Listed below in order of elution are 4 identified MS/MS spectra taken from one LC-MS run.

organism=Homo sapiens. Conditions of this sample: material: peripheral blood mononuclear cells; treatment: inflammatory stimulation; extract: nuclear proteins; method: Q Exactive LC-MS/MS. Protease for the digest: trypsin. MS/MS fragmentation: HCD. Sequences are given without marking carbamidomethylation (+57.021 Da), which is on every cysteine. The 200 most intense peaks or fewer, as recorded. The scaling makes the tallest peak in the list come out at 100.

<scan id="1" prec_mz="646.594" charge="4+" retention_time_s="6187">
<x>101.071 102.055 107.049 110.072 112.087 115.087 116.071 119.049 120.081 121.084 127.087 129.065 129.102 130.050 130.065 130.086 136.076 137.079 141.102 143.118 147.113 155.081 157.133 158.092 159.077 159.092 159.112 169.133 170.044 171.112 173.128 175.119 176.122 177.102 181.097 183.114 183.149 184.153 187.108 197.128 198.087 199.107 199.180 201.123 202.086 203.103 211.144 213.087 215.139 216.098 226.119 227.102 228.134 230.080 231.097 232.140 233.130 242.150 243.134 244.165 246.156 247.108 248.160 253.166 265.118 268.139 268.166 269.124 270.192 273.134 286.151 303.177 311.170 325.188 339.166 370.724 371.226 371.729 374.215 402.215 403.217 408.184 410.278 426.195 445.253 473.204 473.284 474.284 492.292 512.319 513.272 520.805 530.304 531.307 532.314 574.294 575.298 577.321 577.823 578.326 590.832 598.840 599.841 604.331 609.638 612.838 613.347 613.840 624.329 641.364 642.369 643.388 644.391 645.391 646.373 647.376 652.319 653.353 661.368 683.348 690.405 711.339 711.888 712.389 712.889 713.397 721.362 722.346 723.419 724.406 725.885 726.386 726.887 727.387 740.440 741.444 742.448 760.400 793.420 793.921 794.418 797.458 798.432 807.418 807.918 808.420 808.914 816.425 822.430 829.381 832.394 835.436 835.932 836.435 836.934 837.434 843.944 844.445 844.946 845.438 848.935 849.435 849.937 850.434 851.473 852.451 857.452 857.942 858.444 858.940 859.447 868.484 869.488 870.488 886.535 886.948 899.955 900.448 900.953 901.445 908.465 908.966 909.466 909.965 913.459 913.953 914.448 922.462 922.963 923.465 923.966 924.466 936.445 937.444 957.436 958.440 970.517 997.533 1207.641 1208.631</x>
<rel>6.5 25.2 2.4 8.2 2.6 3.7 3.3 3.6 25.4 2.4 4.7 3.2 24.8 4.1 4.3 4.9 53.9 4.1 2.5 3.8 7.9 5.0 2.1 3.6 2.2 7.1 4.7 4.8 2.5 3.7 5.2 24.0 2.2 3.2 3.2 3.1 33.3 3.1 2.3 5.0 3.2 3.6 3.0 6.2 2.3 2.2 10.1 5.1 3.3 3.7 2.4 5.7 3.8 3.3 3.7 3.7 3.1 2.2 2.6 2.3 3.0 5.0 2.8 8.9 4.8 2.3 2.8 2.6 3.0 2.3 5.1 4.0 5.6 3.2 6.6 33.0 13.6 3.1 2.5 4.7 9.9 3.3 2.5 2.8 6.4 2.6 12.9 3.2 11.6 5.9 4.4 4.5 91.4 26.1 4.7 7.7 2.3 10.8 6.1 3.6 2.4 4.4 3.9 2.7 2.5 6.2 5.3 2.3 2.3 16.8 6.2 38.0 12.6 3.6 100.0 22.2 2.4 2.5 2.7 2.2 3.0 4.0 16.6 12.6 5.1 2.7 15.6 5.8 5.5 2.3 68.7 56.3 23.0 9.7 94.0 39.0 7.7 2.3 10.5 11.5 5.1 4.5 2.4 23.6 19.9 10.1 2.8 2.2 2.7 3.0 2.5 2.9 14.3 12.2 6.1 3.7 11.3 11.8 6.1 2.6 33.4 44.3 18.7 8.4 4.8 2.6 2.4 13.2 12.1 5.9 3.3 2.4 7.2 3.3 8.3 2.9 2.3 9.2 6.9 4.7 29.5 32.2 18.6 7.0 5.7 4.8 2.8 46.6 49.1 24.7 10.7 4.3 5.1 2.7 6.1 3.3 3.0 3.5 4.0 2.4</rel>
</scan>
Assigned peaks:
- imm Q, 101.071
- imm E, 102.055
- imm R-NH3, 112.087
- b2-NH3++, 127.087
- internal GA, 129.065
- imm Y, 136.076
- imm Y iso1, 137.079
- internal LG-CO, 143.118
- y1-NH3, 158.092
- internal LG, 171.112
- y1, 175.119
- y1 iso1, 176.122
- internal PL-CO, 183.149
- internal PL-CO iso1, 184.153
- internal PE-CO, 199.107
- internal TE-CO, 203.103
- internal PL, 211.144
- internal TE-H2O, 213.087
- internal LE-CO, 215.139
- internal PE, 227.102
- internal VGA, 228.134
- internal TE, 231.097
- internal LQ, 242.150
- internal LE, 243.134
- internal YT-H2O, 247.108
- b2-NH3, 253.166
- internal YT, 265.118
- internal PLG, 268.166
- b2, 270.192
- y2-NH3, 286.151
- y2, 303.177
- internal PLGG, 325.188
- b6++, 370.724
- b6++ iso1, 371.226
- b6++ iso2, 371.729
- y4, 473.284
- y4 iso1, 474.284
- b4, 512.319
- y5-NH3, 513.272
- y5, 530.304
- y5 iso1, 531.307
- y5 iso2, 532.314
- b10++, 577.321
- b10++ iso1, 577.823
- b10++ iso2, 578.326
- b11-NH3++, 604.331
- b11++, 612.838
- b5-NH3, 624.329
- b5, 641.364
- b5 iso1, 642.369
- y6, 643.388
- y6 iso1, 644.391
- y6 iso2, 645.391
- b12++, 661.368
- y7-NH3, 723.419
- b13++, 725.885
- b13++ iso1, 726.386
- b13++ iso2, 726.887
- b13++ iso3, 727.387
- y14++, 793.921
- y14++ iso1, 794.418
- b7, 797.458
- b14++, 807.418
- b14++ iso1, 807.918
- b14++ iso2, 808.420
- b15-H2O++, 848.935
- b15-NH3++, 849.435
- b15-NH3++ iso1, 849.937
- b15-NH3++ iso2, 850.434
- y8-NH3, 852.451
- b15++, 857.942
- b15++ iso1, 858.444
- b15++ iso2, 858.940
- b15++ iso3, 859.447
- b8, 868.484
- y8, 869.488
- y8 iso1, 870.488
- b16-H2O++, 913.459
- b16-H2O++ iso1, 913.953
- b16-H2O++ iso2, 914.448
- b16++, 922.462
- b16++ iso1, 922.963
- b16++ iso2, 923.465
- b16++ iso3, 923.966
- b9, 997.533
- b11-NH3, 1207.641
Suggested sequence: LRLEEVGAERAPEYTEPLGGLQR
Confidence: very high, 99%
Modifications: none
Protein: Breast cancer metastasis-suppressor 1 (BRMS1, Q9HCU9)
Residues: 88-110

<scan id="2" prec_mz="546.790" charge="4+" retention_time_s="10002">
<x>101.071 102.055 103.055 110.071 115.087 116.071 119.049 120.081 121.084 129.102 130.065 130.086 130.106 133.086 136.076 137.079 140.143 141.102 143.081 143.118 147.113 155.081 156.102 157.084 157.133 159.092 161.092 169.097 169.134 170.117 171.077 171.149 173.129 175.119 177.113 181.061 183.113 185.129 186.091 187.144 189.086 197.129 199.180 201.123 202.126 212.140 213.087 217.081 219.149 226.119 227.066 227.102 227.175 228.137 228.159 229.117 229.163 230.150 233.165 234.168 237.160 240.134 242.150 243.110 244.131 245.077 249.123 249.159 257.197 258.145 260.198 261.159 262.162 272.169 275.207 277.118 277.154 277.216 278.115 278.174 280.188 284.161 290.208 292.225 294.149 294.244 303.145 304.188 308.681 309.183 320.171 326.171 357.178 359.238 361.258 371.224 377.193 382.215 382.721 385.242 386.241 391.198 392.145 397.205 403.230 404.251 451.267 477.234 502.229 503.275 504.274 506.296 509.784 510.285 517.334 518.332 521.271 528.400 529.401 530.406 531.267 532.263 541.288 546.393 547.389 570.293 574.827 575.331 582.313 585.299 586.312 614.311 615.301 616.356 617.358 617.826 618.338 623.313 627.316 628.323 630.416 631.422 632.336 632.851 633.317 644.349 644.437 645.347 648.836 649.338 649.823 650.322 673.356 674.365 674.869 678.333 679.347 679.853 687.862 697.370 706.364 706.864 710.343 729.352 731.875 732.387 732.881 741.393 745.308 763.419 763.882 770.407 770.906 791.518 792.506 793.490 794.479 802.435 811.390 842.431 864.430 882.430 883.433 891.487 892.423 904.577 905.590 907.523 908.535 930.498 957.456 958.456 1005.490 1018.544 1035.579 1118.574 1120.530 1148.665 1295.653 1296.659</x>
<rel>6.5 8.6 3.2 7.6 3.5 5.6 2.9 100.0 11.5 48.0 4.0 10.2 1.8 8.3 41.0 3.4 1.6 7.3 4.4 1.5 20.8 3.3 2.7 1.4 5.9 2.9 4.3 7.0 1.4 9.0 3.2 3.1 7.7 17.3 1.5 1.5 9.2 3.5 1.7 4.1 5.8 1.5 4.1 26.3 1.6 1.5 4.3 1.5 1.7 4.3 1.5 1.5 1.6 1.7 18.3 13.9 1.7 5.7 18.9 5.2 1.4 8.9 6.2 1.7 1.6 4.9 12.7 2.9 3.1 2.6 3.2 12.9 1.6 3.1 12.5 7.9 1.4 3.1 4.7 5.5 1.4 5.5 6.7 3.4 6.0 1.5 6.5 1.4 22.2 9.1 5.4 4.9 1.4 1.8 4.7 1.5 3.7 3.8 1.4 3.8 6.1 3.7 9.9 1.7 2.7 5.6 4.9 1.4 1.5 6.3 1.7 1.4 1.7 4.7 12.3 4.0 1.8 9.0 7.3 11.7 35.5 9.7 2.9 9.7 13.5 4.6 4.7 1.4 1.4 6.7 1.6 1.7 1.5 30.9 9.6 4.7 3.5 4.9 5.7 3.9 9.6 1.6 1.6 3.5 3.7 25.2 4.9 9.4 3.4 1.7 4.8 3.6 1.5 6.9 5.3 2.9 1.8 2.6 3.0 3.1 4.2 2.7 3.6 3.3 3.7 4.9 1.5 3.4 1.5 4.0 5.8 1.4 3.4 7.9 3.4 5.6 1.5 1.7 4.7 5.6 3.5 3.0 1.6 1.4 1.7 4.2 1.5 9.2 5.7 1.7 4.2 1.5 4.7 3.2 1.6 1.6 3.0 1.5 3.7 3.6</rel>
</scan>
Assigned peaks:
- imm E, 102.055
- imm F, 120.081
- imm F iso1, 121.084
- y1-H2O, 129.102
- y1-NH3, 130.086
- y1-H2O iso1, 130.106
- imm Y, 136.076
- imm Y iso1, 137.079
- y1, 147.113
- y2-H2O, 257.197
- y2, 275.207
- b2-NH3, 303.145
- b2, 320.171
- internal LQ(deam)N, 357.178
- b3, 377.193
- y3-H2O, 386.241
- internal NYI, 391.198
- internal FED, 392.145
- y3, 404.251
- a5, 503.275
- a5 iso1, 504.274
- y8-H2O++, 509.784
- y4, 517.334
- y4 iso1, 518.332
- b5, 531.267
- a6, 616.356
- a6 iso1, 617.358
- b6-NH3, 627.316
- b6-NH3 iso1, 628.323
- y5, 630.416
- y5 iso1, 631.422
- y10++, 632.851
- b6, 644.349
- b6 iso1, 645.347
- y17+++, 674.365
- y11++, 697.370
- y12++, 770.906
- y6, 793.490
- b15-NH3++, 882.430
- y7, 907.523
- y7 iso1, 908.535
- y8-H2O, 1018.544
Suggested sequence: YRGPGIFEDLQ(deam)NYILEKK
Confidence: high, 85%
Next best: YRGPGIFEDLQNYILEKK via the M+1 peak (very low, 10%)
Modifications: deamidation on Q11
Protein: Thioredoxin-related transmembrane protein 4 (TMX4, Q9H1E5)
Residues: 122-139
Looks chimeric with: GVYPDLLATSGDYLR [z=3] - y1 175.119, y3 451.267, y5 623.313, y6 710.343, y7 811.390, b9 930.498

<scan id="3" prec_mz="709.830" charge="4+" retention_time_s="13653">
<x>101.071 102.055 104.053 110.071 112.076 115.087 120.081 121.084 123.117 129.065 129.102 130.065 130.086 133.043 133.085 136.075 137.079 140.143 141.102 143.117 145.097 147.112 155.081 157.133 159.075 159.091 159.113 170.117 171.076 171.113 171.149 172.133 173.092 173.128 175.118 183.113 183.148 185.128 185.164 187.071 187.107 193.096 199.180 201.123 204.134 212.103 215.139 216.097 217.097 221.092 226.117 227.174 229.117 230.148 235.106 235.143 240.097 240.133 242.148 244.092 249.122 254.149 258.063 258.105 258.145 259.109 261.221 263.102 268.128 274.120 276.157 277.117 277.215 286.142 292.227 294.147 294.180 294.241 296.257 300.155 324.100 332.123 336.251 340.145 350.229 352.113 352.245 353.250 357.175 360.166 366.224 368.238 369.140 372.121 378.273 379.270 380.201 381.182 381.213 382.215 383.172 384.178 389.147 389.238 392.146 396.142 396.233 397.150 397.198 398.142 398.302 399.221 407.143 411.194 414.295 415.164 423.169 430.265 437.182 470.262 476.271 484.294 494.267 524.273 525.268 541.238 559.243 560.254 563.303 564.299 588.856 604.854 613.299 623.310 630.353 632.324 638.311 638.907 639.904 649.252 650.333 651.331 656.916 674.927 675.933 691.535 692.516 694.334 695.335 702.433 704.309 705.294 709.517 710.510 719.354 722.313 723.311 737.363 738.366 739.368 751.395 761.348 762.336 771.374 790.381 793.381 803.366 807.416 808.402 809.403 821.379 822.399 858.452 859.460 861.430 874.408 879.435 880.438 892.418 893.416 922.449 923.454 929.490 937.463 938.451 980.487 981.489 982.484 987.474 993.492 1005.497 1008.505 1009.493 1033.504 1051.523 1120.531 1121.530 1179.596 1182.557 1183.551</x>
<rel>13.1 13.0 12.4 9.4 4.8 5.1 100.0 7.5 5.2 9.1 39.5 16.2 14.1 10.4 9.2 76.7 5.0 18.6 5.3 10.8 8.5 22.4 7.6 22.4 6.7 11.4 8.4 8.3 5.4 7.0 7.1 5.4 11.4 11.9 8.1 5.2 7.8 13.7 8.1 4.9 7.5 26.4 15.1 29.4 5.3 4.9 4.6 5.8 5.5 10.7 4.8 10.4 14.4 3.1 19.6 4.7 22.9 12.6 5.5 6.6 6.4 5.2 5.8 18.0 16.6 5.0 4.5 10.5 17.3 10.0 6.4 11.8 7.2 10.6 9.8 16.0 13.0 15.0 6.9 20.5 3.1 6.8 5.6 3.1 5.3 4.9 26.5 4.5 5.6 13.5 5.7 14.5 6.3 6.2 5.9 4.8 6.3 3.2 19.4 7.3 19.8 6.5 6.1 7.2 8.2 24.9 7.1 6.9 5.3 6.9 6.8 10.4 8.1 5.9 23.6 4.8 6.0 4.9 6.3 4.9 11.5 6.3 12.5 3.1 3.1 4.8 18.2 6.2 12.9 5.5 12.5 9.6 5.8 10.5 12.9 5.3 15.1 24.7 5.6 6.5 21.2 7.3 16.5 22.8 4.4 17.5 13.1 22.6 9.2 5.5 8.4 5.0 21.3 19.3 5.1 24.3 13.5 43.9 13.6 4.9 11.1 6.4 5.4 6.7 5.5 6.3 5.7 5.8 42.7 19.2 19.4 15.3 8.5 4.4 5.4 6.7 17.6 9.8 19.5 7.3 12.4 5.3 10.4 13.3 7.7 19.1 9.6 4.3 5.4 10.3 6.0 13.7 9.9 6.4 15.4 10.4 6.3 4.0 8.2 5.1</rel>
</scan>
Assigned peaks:
- imm E, 102.055
- imm M, 104.053
- imm F, 120.081
- imm F iso1, 121.084
- y1-H2O, 129.102
- y1-NH3, 130.086
- imm C(cam), 133.043
- imm Y, 136.075
- imm Y iso1, 137.079
- y1, 147.112
- y2-H2O, 258.145
- y2, 276.157
- internal ALD, 300.155
- internal EMA, 332.123
- y3, 389.238
- internal DFE, 392.146
- internal VALD, 399.221
- internal CYV, 423.169
- internal LCY, 437.182
- y4, 476.271
- y5, 563.303
- y6-H2O, 632.324
- y6, 650.333
- y6 iso1, 651.331
- y7-H2O, 719.354
- y7, 737.363
- y7 iso1, 738.366
- y7 iso2, 739.368
- y8, 808.402
- y8 iso1, 809.403
- y9-H2O, 861.430
- y9, 879.435
- y9 iso1, 880.438
- y10, 980.487
- y10 iso1, 981.489
- y10 iso2, 982.484
- y11-H2O, 1033.504
- y11, 1051.523
- y12, 1182.557
- y12 iso1, 1183.551
Suggested sequence: (carb)-EKLCYVALDFENEMATAASSSSLEK
Confidence: high, 90%
Modifications: carbamylation on the N-terminus

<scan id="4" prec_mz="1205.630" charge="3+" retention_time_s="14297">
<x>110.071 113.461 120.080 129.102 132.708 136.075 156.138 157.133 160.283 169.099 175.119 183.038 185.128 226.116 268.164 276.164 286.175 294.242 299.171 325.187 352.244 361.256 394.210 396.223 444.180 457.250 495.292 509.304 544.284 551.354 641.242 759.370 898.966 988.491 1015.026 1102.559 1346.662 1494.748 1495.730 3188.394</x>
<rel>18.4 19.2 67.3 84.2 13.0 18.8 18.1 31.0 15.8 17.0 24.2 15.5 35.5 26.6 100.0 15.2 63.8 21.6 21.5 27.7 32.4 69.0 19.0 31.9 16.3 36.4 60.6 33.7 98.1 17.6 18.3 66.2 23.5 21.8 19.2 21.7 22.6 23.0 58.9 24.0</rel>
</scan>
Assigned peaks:
- a2, 157.133
- y1, 175.119
- b2, 185.128
- internal PQ, 226.116
- b3-H2O, 268.164
- b3, 286.175
- internal VPQ, 325.187
- y4, 457.250
- b6-H2O, 509.304
- y5, 544.284
- y7, 759.370
- y10, 1102.559
- y12, 1346.662
- y26++, 1494.748
Suggested sequence: AITIAGVPQSVTECVKQICLVMLETLSQSPQGR via the M+1 peak
Confidence: high, 90%
Modifications: only the fixed ones
Protein: Poly(rC)-binding protein 1 (PCBP1, Q15365)
Residues: 145-177